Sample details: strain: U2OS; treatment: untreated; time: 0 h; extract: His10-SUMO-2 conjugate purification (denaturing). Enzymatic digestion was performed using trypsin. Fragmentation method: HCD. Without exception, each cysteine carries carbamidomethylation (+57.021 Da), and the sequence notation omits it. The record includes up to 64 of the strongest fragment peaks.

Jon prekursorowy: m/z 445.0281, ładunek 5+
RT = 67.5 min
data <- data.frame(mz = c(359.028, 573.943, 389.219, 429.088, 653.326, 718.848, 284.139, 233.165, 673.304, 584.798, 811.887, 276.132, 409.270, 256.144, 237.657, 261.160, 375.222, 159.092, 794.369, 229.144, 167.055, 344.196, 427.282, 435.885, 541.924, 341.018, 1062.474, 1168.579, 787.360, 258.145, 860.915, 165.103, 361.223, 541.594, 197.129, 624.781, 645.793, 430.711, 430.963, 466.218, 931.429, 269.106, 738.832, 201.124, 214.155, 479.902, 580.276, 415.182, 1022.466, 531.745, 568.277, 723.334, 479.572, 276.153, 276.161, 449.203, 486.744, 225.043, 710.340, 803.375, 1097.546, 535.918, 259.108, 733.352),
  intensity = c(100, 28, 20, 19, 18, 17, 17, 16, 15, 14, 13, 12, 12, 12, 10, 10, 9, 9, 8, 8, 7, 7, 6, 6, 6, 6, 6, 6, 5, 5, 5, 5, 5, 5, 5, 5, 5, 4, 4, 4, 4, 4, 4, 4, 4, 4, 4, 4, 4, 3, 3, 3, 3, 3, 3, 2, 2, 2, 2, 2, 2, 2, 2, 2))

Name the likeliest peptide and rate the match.
IFQIPWMHAARHGWDVEK (99%)

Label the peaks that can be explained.
159.092 imm. W; 233.165 a2+; 258.145 y2-H2O+; 261.160 b2+; 276.153 y2+; 361.223 a3+; 375.222 y3+; 389.219 b3+; 415.182 int. PWM; 435.885 y11+++; 479.572 y12+++; 479.902 y12+++ isotope; 541.594 y13+++; 541.924 y13+++ isotope; 573.943 y14+++; 584.798 y10++; 653.326 y11++; 710.340 y12-NH3++; 718.848 y12++; 733.352 y6+; 803.375 y13-NH3++; 811.887 y13++; 1097.546 y9+; 1168.579 y10+

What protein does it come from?
Interferon regulatory factor 2 (IRF2, P14316), residues 33 to 50.

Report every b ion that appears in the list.
b2 and b3.

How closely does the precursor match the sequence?
Since the calculated m/z is 445.0283, the error works out to -0.4 ppm.